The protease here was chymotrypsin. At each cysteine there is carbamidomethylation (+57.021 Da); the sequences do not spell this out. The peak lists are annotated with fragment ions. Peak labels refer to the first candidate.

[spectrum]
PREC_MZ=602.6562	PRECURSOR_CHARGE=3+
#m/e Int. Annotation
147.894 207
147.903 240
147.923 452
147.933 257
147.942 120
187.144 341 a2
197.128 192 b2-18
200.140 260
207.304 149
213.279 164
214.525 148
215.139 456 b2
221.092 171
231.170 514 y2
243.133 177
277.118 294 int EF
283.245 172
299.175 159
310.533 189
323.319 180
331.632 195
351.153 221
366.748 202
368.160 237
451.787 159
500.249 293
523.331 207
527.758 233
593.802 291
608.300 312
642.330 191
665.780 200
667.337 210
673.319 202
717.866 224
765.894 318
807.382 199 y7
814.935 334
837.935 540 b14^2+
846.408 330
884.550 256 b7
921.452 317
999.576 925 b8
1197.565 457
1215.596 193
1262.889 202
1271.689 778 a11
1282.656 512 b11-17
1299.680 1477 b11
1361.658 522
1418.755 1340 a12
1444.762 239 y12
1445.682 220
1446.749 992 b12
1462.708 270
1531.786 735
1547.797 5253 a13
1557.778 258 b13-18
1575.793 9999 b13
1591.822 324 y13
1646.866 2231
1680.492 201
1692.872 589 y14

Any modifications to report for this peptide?
No modifications to list.

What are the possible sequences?
ITFPIRRDNGEFEVI
Certainty: firm, 99%

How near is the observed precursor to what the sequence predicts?
Calculated m/z 602.6563 implies an error of -0.2 ppm.

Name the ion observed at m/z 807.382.
The ion observed at m/z 807.382 is y7. It represents the last 7 residues (NGEFEVI), charge 1+.

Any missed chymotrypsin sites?
Total missed: 1 (after F12).